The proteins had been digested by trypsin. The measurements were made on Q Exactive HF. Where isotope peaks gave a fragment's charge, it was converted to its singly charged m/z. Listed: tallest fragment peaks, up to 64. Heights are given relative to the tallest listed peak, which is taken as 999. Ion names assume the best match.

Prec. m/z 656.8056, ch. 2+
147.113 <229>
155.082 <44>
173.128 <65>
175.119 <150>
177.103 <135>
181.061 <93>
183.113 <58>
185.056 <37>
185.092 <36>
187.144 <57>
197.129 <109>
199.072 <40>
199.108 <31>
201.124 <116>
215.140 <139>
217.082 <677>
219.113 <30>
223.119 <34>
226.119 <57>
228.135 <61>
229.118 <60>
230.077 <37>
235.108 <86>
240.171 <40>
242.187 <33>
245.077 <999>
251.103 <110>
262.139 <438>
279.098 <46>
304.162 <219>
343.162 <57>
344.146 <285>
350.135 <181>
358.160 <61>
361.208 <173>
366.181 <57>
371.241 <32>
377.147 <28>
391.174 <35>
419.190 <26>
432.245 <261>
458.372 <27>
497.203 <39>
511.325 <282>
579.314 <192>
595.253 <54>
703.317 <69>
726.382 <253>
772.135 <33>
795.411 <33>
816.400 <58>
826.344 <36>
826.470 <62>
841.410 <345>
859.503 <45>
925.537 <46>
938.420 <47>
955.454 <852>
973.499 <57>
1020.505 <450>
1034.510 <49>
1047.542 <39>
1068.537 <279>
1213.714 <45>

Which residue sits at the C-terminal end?
Lysine (K).

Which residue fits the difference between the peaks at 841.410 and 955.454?
The step is 114.044; asparagine (N) has residue mass 114.043 and matches it.

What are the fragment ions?
147.113 y1 +K, 262.139 y2 +D, 361.208 y3 +V, 432.245 y4 +A, 579.314 y5 +F, 726.382 y6 +F, 841.410 y7 +D, 955.454 y8 +N, 1068.537 y9 +I, 245.077 b2 +DE, 358.160 b3 +I, 938.420 y8-NH3, 217.082 a2, 219.113 internal FA, 228.135 internal IN, 230.077 internal ND, 343.162 internal IND, 366.181 internal FFA, 377.147 internal NDF

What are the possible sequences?
DEINDFFAVDK
Confidence in the match: high

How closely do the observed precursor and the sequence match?
Referenced to the computed m/z of 656.8064, the error is -1.3 ppm.

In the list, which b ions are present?
b2 and b3.

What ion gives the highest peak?
The identity of the m/z 245.077 peak is b2: the first 2 residues (DE), charge 1+.

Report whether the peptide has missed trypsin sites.
No.